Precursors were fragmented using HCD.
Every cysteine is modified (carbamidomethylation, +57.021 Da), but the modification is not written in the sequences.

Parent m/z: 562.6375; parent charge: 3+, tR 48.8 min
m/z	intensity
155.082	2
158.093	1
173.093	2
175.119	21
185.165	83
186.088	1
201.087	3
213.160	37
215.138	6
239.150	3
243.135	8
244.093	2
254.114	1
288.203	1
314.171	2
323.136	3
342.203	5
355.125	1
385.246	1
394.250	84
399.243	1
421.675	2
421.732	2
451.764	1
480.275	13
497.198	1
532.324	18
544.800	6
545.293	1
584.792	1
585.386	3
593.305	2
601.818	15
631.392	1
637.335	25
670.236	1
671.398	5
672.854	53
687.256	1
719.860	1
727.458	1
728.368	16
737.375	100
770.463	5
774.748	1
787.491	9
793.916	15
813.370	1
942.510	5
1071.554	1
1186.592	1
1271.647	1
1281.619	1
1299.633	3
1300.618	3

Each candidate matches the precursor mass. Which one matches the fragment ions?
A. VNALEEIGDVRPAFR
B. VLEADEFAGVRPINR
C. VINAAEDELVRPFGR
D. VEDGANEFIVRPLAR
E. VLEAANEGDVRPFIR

Select E (VLEAANEGDVRPFIR).

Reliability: confident
Fragment matches:
ion	m/z
y1	175.119
y2	288.203
y4	532.324
y6	787.491
y6^2	394.250
y7^2	451.764
y8^2	480.275
y9^2	544.800
y10^2	601.818
y11^2	637.335
y12^2	672.854
y13^2	737.375
y14^2	793.916
b2	213.160
b3	342.203
y1-17	158.093
y5-17	671.398
y6-17	770.463
y8-17	942.510
y9-17	1071.554
y10-17^2	593.305
y13-18^2	728.368
a2	185.165
internal-EA-28	173.093
internal-AN	186.088
internal-EA	201.087
internal-LE-28	215.138
internal-LE	243.135
internal-NE	244.093
internal-LEA	314.171